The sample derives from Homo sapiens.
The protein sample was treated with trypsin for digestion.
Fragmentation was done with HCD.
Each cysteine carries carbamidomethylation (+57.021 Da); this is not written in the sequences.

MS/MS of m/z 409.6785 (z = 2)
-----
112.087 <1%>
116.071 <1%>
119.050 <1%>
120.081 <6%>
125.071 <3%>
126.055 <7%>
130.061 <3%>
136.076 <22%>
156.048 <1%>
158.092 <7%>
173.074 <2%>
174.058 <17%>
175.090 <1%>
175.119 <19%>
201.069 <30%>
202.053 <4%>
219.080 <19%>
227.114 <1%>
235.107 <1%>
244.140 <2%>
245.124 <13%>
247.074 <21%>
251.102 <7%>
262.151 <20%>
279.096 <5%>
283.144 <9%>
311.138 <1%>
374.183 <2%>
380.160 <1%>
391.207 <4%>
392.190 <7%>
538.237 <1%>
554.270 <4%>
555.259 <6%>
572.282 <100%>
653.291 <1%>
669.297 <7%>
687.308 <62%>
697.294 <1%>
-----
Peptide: MDYFSR (strong, 95%)
PTMs: none
Molecular formula: C36H51N9O11S
Error: -0.5 ppm
Matched intensity: 82%
Bond coverage: 4 of 5
Taxon: Homo sapiens
Measured neutral mass: 817.342 Da
Residues the ladder does not order: Y3-F4
Assignments: 112.09 imm(R-NH3), 120.08 imm(F), 136.08 imm(Y), 158.09 y1-NH3, 175.12 y1, 219.08 a2, 235.11 int(FS), 244.14 y2-H2O, 245.12 y2-NH3, 247.07 b2, 251.10 int(DY-CO), 262.15 y2, 279.10 int(DY), 283.14 int(YF-CO), 311.14 int(YF), 391.21 y3-H2O, 392.19 y3-NH3, 554.27 y4-H2O, 555.26 y4-NH3, 572.28 y4, 669.30 y5-H2O, 687.31 y5